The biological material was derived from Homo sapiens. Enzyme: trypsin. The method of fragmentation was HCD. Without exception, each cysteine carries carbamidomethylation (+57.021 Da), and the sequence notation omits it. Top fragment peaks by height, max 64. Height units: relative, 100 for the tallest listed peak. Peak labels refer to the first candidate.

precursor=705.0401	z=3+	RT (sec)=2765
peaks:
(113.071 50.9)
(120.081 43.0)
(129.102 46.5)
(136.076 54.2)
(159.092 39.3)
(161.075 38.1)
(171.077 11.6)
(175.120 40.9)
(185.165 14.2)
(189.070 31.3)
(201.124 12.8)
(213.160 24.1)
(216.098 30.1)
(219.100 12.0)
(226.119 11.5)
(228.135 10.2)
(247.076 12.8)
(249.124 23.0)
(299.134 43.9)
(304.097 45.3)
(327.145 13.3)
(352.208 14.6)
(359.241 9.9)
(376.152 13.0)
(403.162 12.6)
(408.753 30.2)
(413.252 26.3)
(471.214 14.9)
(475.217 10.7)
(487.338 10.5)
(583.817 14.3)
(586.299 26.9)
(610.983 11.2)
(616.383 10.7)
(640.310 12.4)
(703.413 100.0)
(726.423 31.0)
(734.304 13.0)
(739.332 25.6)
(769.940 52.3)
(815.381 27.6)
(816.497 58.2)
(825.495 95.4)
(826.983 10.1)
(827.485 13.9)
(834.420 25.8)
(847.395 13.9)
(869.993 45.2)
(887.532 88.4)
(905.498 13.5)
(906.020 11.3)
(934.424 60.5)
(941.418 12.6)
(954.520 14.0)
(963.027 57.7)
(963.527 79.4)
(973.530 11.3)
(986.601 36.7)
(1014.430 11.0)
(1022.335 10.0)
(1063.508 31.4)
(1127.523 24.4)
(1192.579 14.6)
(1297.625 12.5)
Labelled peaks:
161.075,a2
175.120,y1
185.165,int LV-CO
189.070,b2
201.124,int SL
213.160,int LV
216.098,int QS
247.076,int MD
304.097,b3
352.208,y6^2
359.241,y3
408.753,y7^2
487.338,y4
616.383,y5
640.310,b13-H2O^2
703.413,y6
726.423,y13^2
769.940,y14^2
816.497,y7
869.993,y16^2
887.532,y8
954.520,y18-NH3^2
963.027,y18^2
963.527,y18^2 isotope
986.601,y9
1014.430,b10
1127.523,b11
1297.625,b13
Leading candidate: GMDASLSHQSLVALSEKLAR (99%)
Mods: none
Calculated monoisotopic mass: 2112.0997 Da
Bonds covered: 14 of 19
Protein's organism: Homo sapiens